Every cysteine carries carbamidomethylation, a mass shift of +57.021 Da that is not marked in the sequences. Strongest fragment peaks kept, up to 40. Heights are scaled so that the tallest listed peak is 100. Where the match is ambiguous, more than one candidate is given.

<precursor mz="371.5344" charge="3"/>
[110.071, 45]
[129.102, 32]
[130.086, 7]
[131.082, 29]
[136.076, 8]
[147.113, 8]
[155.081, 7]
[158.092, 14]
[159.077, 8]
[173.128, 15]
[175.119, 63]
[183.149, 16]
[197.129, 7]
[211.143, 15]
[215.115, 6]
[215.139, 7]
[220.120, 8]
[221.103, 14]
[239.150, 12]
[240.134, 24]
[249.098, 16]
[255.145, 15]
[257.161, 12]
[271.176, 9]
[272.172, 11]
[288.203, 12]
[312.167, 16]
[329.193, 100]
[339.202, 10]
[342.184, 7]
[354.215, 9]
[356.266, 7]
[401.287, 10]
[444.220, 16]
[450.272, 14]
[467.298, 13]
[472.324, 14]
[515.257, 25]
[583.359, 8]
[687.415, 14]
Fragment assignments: {"329.193": "y3", "175.119": "y1", "515.257": "y5", "240.134": "b2-NH3", "444.220": "y4", "312.167": "y3-NH3", "183.149": "int. PI-CO", "255.145": "y2-NH3", "211.143": "int. PI", "450.272": "b4-NH3", "158.092": "y1-NH3", "467.298": "b4", "239.150": "b2-H2O", "257.161": "b2", "272.172": "y2", "339.202": "int. QPI", "354.215": "b3", "155.081": "int. GP", "342.184": "int. PIM"}
Best candidate: KQPIMADGPR (0.99)
PTMs: none
Chemical formula: C47H81N15O14S
Theoretical neutral mass: 1111.5808 Da
Precursor mass error: +0.5 ppm
Explained intensity: 58%
Order not shown by the fragments: K1-Q2

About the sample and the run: Sample details: run type: standard. MS/MS fragmentation: HCD. Origin: chemical peptide synthesis.